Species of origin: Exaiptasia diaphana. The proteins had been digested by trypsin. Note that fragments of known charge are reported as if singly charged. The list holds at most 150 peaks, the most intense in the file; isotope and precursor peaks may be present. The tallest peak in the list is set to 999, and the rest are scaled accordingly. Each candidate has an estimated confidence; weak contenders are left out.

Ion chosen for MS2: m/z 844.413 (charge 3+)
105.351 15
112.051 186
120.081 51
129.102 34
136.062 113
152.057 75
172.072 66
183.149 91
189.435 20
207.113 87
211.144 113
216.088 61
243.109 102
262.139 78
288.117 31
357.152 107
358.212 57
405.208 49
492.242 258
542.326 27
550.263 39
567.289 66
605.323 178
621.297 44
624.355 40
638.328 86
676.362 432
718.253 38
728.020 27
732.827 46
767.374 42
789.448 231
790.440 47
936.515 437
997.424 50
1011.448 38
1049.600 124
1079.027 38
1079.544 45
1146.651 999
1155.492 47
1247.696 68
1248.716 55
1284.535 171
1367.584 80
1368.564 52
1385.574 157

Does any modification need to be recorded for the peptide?
No modification to report.

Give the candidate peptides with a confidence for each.
NGANPLAEDDTGETPLFIAISSGNK [99%]

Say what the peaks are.
120.081  immonium F
129.102  y1-H2O
172.072  b2
183.149  PL-CO internal
211.144  PL internal
243.109  b3
288.117  TGE internal
357.152  b4
358.212  PLF internal
405.208  y4
492.242  y5
550.263  b6-NH3
567.289  b6
605.323  y6
621.297  b7-NH3
624.355  y12^2
638.328  b7
676.362  y7
767.374  b8
789.448  y8
936.515  y9
997.424  b10
1049.600  y10
1146.651  y11
1155.492  b12
1247.696  y12
1284.535  b13
1367.584  b14-H2O
1368.564  b14-NH3
1385.574  b14

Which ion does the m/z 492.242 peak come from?
The peak at m/z 492.242 is assigned to y5, which represents the last 5 residues (SSGNK), charge 1+.